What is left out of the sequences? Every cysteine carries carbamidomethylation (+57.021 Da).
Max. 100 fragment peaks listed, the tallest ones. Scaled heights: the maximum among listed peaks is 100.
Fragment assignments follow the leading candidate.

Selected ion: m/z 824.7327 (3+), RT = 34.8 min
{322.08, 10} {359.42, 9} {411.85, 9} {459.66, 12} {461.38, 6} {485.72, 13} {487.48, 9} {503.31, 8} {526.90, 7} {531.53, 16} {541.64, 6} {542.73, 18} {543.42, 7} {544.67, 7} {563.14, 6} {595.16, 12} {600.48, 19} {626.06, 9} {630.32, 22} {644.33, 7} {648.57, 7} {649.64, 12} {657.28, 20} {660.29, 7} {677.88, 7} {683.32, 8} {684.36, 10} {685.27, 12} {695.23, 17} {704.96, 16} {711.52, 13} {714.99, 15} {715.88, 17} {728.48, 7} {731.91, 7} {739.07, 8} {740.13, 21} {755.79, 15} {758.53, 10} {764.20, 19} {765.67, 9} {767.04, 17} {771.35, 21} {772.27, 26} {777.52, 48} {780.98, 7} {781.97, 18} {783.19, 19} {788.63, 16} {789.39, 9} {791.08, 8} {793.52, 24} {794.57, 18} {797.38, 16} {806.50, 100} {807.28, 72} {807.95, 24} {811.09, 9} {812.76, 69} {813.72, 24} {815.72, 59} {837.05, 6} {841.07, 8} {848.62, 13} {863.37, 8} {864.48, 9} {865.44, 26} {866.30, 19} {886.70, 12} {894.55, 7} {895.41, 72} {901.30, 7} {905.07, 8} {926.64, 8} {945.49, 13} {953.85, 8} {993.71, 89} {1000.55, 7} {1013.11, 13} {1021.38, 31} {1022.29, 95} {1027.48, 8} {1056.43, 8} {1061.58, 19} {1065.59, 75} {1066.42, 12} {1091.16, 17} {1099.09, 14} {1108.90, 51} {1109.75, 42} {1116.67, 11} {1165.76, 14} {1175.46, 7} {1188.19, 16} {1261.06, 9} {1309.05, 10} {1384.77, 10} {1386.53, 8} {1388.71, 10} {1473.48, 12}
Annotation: y11^2+ = 600.48 | y16^2+ = 895.41 | y18^2+ +PV = 993.71 | y19^2+ +G = 1022.29 | y20^2+ +S = 1065.59 | y21^2+ +S = 1108.90 | y22^2+ +L = 1165.76 | y22^3+ = 777.52 | b8 = 683.32 | b14 = 1388.71 | b20^2+ = 1021.38 | b11-18 = 1027.48 | b18-18^2+ = 926.64
Rank 1: AALSSGPVTTCDIN[Deamidated]DRPLGDANAR
Confidence in the match: 60%
Close rivals: AALSSGPVTTCDINDRPLGDAN[Deamidated]AR 30%
The peaks do not settle the modification site.

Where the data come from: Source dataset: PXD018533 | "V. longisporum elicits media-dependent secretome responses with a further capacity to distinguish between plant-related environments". organism=Verticillium longisporum. Recorded for this sample: strain: Vl43; material: culture supernatant (exoproteome); medium: simulated xylem medium; time: 4 days in test medium after 4 days pre-culture. The proteins had been digested by trypsin. Spectra were recorded on LTQ Orbitrap Velos using CID fragmentation. Fragment tolerance: 0.5 m/z.